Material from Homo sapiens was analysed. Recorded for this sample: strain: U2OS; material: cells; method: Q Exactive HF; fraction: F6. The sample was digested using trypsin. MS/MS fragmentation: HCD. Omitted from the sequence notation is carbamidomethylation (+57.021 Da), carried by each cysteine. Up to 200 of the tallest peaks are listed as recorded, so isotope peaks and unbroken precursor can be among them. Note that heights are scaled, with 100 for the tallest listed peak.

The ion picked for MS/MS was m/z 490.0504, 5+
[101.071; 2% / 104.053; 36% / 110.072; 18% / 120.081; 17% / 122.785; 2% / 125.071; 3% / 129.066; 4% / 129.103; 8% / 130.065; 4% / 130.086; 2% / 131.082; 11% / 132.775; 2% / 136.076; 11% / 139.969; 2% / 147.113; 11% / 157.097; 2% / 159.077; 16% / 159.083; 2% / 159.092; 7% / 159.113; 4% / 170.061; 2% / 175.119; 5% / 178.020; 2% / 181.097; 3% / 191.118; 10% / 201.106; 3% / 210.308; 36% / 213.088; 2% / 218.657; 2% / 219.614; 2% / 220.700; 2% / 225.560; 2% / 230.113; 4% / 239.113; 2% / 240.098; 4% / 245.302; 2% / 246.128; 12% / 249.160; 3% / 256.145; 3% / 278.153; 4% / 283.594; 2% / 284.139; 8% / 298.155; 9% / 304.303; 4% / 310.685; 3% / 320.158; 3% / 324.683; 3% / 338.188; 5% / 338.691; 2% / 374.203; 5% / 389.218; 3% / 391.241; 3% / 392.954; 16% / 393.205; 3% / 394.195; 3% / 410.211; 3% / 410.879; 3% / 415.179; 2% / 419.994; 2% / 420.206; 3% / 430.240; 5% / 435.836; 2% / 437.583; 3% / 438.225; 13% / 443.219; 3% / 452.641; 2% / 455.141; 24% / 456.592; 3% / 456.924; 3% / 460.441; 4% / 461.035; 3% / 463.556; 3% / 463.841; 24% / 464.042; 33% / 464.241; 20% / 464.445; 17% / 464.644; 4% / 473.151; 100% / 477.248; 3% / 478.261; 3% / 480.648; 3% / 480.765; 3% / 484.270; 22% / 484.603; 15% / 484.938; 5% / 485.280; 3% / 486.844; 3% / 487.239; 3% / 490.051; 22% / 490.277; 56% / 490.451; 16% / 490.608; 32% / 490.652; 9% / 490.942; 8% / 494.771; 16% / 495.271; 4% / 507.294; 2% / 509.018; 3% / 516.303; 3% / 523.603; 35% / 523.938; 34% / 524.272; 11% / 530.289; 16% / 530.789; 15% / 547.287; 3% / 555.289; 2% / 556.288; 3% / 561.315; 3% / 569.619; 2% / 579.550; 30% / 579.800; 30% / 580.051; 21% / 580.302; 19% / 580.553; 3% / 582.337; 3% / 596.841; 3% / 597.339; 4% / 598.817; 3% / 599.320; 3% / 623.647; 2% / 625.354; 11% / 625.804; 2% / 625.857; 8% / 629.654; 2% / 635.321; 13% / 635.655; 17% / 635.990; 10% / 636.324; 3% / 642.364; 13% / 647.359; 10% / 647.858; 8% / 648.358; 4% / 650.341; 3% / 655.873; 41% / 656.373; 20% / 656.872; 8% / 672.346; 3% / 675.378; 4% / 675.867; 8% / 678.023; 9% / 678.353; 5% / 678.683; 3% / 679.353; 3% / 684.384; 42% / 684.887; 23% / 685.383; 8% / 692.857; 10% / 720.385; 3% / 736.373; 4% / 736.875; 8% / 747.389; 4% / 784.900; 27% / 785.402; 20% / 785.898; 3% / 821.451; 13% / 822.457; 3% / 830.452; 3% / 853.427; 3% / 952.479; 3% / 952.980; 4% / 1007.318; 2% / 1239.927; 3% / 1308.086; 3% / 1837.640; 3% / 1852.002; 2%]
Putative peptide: MPWKPTHPSSTHALAEWASRR - firm, 99%
Modified residues: none; Formula: C109H164N34O29S; Theoretical neutral mass: 2445.2124 Da; Precursor mass error: +1.3 ppm; Backbone bonds with an ion: 13 of 20; Precursor neutral mass: 2445.216 Da
Peaks accounted for: 104.053 [Imm-M]; 523.603 [y14^3]; 523.938 [y14^3+i]; 464.042 [y20^5+i]; 784.900 [y14^2]; 463.841 [y20^5]; 490.051 [p^5]; 785.402 [y14^2+i]; 464.241 [y20^5+2i]; 110.072 [Imm-H]; 635.655 [y17^3+i]; 464.445 [y20^5+3i]; 494.771 [y8^2]; 530.289 [y9^2]; 530.789 [y9^2+i]; 635.321 [y17^3]; 438.225 [y7^2]; 524.272 [y14^3+2i]; 692.857 [y12^2]; 635.990 [y17^3+2i]; 678.023 [y18^3]; 159.092 [Imm-W]; 678.353 [y18^3+i]; 338.188 [y5^2]; 175.119 [y1]; 495.271 [y8^2+i]; 736.373 [y13^2]; 952.980 [y17^2+i]; 747.389 [PWKPTH internal]; 394.195 [y6-17^2]; 785.898 [y14^2+2i]; 952.479 [y17^2]; 599.320 [y10^2+i]; 598.817 [y10^2]; 678.683 [y18^3+2i]; 201.106 [a2]; 636.324 [y17^3+3i]; 853.427 [y15^2]; 415.179 [b3]; 625.804 [b11^2]; 338.691 [y5^2+i]